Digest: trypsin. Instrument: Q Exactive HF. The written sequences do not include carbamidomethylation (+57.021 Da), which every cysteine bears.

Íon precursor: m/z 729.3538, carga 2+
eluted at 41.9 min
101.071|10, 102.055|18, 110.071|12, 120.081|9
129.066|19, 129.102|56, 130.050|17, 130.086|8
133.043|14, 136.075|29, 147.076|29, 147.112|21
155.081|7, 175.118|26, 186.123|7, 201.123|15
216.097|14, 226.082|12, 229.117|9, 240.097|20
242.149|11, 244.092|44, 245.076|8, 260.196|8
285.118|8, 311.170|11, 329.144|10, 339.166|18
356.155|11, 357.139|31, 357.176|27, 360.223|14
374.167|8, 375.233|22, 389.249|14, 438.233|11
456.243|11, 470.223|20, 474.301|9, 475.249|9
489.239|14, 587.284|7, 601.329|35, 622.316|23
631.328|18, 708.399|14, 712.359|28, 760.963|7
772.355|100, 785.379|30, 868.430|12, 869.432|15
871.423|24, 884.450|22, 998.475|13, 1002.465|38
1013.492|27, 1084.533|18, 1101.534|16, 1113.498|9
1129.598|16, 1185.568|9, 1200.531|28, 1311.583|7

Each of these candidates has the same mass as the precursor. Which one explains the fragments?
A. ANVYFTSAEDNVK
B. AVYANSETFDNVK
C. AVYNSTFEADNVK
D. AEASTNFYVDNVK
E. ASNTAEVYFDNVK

Chosen: E (ASNTAEVYFDNVK).

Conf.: 90%
Ions assigned: 102.055 immonium E; 120.081 immonium F; 129.102 y1-H2O; 130.086 y1-NH3; 136.075 immonium Y; 147.112 y1; 329.144 internal DNV; 356.155 b4-H2O; 357.139 b4-NH3; 360.223 y3; 374.167 b4; 475.249 y4; 622.316 y5; 785.379 y6; 884.450 y7; 1013.492 y8; 1084.533 y9; 1185.568 y10; 1311.583 b12